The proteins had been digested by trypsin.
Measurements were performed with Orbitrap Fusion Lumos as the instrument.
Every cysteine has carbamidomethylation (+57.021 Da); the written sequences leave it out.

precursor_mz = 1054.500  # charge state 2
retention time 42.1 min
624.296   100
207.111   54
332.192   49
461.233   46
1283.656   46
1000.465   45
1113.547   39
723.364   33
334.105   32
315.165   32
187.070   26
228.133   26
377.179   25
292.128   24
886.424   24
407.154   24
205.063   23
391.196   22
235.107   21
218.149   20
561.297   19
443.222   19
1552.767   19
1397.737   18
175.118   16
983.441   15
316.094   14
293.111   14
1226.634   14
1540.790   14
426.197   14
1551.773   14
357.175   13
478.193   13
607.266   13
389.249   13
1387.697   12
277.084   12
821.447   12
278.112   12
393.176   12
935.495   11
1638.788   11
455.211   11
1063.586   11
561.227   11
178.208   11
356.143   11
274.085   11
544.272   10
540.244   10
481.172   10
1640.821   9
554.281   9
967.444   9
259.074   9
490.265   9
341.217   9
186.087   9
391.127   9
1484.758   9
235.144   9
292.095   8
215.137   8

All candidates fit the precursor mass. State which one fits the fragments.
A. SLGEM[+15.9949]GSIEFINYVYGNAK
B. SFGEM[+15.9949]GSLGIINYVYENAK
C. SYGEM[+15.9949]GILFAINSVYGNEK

SFGEM[+15.9949]GSLGIINYVYENAK (B).

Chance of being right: 0.99
Peak identities:
mz,ion
186.087,int. NA
187.070,int. GE
205.063,int. M[+15.9949]G
207.111,a2
218.149,y2
228.133,int. IN
235.107,b2
259.074,int. EM[+15.9949]-H2O
274.085,int. M[+15.9949]GS-H2O
277.084,int. EM[+15.9949]
278.112,int. NY
292.095,int. M[+15.9949]GS
292.128,b3
293.111,int. YE
315.165,y3-NH3
316.094,int. GEM[+15.9949]-H2O
332.192,y3
334.105,int. GEM[+15.9949]
341.217,int. IIN
377.179,int. NYV
391.127,int. GEM[+15.9949]G
391.196,int. INY
407.154,int. YEN
426.197,int. YVY
443.222,y4-H2O
461.233,y4
478.193,int. YENA
481.172,int. FGEM[+15.9949]
490.265,int. INYV
540.244,int. NYVY
561.227,b6-CH4SO
607.266,y5-NH3
624.296,y5
723.364,y6
886.424,y7
983.441,y8-NH3
1000.465,y8
1113.547,y9
1226.634,y10
1283.656,y11
1540.790,y14